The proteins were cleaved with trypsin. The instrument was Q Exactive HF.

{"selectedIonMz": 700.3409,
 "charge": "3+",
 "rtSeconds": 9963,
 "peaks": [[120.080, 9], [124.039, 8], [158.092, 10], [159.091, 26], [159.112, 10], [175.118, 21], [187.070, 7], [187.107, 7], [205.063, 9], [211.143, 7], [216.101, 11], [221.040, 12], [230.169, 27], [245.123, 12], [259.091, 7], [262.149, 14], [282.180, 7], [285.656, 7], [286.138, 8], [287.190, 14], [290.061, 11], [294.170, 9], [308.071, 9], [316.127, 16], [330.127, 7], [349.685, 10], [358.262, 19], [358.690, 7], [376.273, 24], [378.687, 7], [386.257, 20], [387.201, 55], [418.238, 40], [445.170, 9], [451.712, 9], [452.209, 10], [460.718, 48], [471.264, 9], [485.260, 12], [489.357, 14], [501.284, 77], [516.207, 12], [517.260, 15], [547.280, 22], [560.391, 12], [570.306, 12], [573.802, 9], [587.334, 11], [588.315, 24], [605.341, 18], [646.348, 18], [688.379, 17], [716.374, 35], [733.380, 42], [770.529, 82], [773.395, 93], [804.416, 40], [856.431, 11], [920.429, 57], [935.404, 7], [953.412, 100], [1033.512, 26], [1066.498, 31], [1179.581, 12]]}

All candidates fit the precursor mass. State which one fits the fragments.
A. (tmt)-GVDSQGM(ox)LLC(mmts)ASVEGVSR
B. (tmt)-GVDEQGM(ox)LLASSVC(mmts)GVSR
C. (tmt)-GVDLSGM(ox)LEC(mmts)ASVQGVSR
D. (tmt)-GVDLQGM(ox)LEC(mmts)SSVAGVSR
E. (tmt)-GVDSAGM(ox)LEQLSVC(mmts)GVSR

Best fit: A
Totals of matched b and y ions: 18 for A, 6 for B, 6 for C, 6 for D and 8 for E.

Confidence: 99%
Peak labels: 158.092 = y_1-17, 159.112 = int SV-28, 175.118 = y_1, 187.070 = int EG, 187.107 = int SV, 205.063 = int GM(ox), 221.040 = int C(mmts)A, 230.169 = cleaved tag, 245.123 = y_2-17, 262.149 = y_2, 286.138 = int VEG, 287.190 = b_1, 290.061 = int C(mmts)AS-18, 308.071 = int C(mmts)AS, 358.262 = a_2, 386.257 = b_2, 418.238 = y_4, 501.284 = b_3, 547.280 = y_5, 570.306 = b_4-18, 588.315 = b_4, 646.348 = y_6, 688.379 = a_5, 716.374 = b_5, 733.380 = y_7, 773.395 = b_6, 804.416 = y_8, 856.431 = b_7-64, 920.429 = b_7, 935.404 = y_9-18, 953.412 = y_9, 1033.512 = b_8, 1066.498 = y_10, 1179.581 = y_11